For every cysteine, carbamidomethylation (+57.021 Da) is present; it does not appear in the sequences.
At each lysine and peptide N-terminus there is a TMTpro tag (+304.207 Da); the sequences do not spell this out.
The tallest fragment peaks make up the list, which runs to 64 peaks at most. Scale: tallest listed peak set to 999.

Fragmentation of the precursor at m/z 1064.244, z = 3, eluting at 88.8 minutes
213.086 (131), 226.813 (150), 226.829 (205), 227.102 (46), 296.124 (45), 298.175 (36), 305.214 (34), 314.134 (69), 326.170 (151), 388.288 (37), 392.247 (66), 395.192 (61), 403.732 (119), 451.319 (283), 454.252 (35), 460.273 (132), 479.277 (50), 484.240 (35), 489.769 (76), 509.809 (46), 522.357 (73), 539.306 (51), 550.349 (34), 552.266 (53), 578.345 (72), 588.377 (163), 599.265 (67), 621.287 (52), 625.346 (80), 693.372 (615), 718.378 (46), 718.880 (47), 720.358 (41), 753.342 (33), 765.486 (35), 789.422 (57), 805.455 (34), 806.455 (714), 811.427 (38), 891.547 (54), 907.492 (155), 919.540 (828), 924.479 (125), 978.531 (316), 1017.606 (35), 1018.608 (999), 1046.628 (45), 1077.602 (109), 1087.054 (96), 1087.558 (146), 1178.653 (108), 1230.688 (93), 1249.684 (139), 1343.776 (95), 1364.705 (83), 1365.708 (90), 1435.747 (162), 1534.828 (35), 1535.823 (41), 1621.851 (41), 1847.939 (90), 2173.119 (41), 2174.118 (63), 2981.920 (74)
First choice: SSVDILVPDLPESVADATVATW(diox)HK (65%) or anything else (35%)
Precursor neutral mass: 3189.710 Da
Identified fragments: 213.086 [int(PD)] | 227.102 [int(PE)] | 296.124 [int(PES-H2O)] | 305.214 [whole tag] | 314.134 [int(PES)] | 326.170 [int(PDL)] | 392.247 [b_1] | 403.732 [y_3++] | 451.319 [y_1] | 454.252 [y_4++] | 479.277 [b_2] | 484.240 [int(PESVA)] | 489.769 [y_5++] | 539.306 [y_6++] | 550.349 [a_3] | 552.266 [int(PDLPE)] | 578.345 [b_3] | 588.377 [y_2] | 599.265 [int(PESVAD)] | 625.346 [y_8++] | 693.372 [b_4] | 718.378 [y_10++] | 718.880 [y_10++ 13C] | 789.422 [y_3-NH3] | 806.455 [b_5] | 811.427 [y_12++] | 891.547 [a_6] | 907.492 [y_4] | 919.540 [b_6] | 924.479 [y_14++] | 978.531 [y_5] | 1018.608 [b_7] | 1077.602 [y_6] | 1087.054 [y_17++] | 1087.558 [y_17++ 13C] | 1178.653 [y_7] | 1230.688 [b_9] | 1249.684 [y_8] | 1343.776 [b_10] | 1364.705 [y_9] | 1365.708 [y_9 13C] | 1435.747 [y_10] | 1534.828 [y_11] | 1535.823 [y_11 13C] | 1621.851 [y_12] | 1847.939 [y_14] | 2173.119 [y_17] | 2174.118 [y_17 13C]

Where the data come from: enzyme=trypsin. Spectra were acquired on Orbitrap Fusion Lumos.